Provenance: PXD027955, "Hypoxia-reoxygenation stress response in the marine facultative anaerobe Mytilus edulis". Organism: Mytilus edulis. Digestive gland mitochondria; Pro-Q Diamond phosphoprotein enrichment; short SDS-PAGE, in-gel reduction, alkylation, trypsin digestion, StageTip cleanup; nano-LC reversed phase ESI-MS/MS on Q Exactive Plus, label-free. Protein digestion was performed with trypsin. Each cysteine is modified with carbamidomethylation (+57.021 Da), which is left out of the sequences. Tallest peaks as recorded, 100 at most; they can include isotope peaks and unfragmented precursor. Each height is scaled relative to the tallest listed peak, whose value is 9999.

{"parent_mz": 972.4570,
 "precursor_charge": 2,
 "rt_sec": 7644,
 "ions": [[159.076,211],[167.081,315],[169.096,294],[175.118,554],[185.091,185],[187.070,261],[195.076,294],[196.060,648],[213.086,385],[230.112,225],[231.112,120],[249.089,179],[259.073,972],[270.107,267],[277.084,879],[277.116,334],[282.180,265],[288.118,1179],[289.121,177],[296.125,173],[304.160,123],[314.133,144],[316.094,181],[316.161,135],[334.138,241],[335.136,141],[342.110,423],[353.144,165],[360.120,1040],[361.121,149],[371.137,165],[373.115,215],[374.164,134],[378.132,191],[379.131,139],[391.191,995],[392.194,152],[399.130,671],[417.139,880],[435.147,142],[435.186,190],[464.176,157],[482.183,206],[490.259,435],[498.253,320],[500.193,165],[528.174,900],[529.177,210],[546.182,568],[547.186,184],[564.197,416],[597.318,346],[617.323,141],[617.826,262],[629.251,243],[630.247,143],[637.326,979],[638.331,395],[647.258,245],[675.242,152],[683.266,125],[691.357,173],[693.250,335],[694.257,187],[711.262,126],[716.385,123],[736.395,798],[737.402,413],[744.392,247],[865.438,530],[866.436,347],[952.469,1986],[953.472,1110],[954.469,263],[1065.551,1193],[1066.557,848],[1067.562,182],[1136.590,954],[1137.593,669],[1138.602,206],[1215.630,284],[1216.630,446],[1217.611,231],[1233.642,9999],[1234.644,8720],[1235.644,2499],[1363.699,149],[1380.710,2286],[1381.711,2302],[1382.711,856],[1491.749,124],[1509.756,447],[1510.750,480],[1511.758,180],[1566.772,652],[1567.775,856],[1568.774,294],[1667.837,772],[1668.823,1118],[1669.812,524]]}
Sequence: EM[Oxidation]TGEFPALSEVFVSER - 0.99
Elemental formula: C85H130N20O30S | Calculated monoisotopic mass: 1942.8982 Da | Bond coverage: 15 of 16 | Protein match: TraB domain-containing protein (MEDL_27325, A0A8S3RWN0) | Measured neutral mass: 1942.899 Da | Order not fixed by the main ion series: E1-M2
What each peak is: 175.118 = y1, 304.160 = y2, 391.191 = y3, 490.259 = y4, 637.326 = y5, 736.395 = y6, 865.438 = y7, 952.469 = y8, 1065.551 = y9, 1136.590 = y10, 1233.642 = y11, 617.323 = y11²⁺, 1380.710 = y12, 1509.756 = y13, 1566.772 = y14, 277.084 = b2, 378.132 = b3, 564.197 = b5, 711.262 = b6, 374.164 = y3-NH3, 1215.630 = y11-H2O, 1491.749 = y13-H2O, 213.086 = b2-CH4SO, 259.073 = b2-H2O, 314.133 = b3-CH4SO, 360.120 = b3-H2O, 417.139 = b4-H2O, 500.193 = b5-CH4SO, 546.182 = b5-H2O, 693.250 = b6-H2O, 249.089 = a2, 683.266 = a6, 159.076 = int TG, 169.096 = int PA, 187.070 = int GE, 270.107 = int TGE-H2O, 277.116 = int EF, 282.180 = int PAL, 288.118 = int TGE, 316.161 = int FPA, 334.138 = int GEF, 435.186 = int TGEF, 498.253 = int PALSE, 597.318 = int PALSEV, 289.121 = int TGE iso1, 361.121 = b3-H2O iso1, 392.194 = y3 iso1, 547.186 = b5-H2O iso1, 638.331 = y5 iso1, 694.257 = b6-H2O iso1, 737.402 = y6 iso1, 866.436 = y7 iso1, 953.472 = y8 iso1, 954.469 = y8 iso2, 1066.557 = y9 iso1, 1067.562 = y9 iso2, 1137.593 = y10 iso1, 1138.602 = y10 iso2, 1234.644 = y11 iso1, 1235.644 = y11 iso2, 1381.711 = y12 iso1, 1382.711 = y12 iso2, 1510.750 = y13 iso1, 1511.758 = y13 iso2, 1567.775 = y14 iso1, 1568.774 = y14 iso2